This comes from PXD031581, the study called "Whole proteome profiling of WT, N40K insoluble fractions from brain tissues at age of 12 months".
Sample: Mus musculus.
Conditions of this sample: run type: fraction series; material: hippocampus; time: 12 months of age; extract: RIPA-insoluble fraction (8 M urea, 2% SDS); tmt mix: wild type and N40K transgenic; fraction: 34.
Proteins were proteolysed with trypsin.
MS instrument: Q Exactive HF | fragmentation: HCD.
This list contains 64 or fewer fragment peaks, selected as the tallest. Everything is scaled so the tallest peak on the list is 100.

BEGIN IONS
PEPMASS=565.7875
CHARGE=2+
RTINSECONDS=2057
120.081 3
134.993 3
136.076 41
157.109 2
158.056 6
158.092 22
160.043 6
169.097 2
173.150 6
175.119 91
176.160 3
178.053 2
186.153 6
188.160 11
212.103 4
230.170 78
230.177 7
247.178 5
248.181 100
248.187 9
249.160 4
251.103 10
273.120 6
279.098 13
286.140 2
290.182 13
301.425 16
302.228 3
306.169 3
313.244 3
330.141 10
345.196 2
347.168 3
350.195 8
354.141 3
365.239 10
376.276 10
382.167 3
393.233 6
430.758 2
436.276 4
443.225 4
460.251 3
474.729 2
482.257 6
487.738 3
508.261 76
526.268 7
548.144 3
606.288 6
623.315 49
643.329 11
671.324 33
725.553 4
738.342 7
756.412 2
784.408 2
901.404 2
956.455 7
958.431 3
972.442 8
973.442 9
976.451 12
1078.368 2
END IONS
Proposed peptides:
#1 [+229.1629]-YDYLGDR (prob. 99%)
Modifications: a TMT 6/10/11-plex tag on the N-terminus; Elemental formula: C48[13C]4H76N11[15N]O16; Theoretical neutral mass: 1129.5607 Da; Precursor error: -0.2 ppm; Backbone bonds with an ion: 5 of 6; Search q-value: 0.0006; Taxon: Mus musculus
Annotated peaks: 175.12 = y1, 347.17 = y3, 460.25 = y4, 623.32 = y5, 738.34 = y6, 393.23 = b1, 508.26 = b2, 671.32 = b3, 784.41 = b4, 956.46 = b6, 157.11 = y1-H2O, 158.09 = y1-NH3, 273.12 = y2-NH3, 330.14 = y3-NH3, 443.23 = y4-NH3, 606.29 = y5-NH3, 365.24 = a1, 643.33 = a3, 756.41 = a4, 251.10 = internal-DY-CO, 279.10 = internal-DY, 286.14 = internal-LGD, 136.08 = imm. Y, 230.17 = intact tag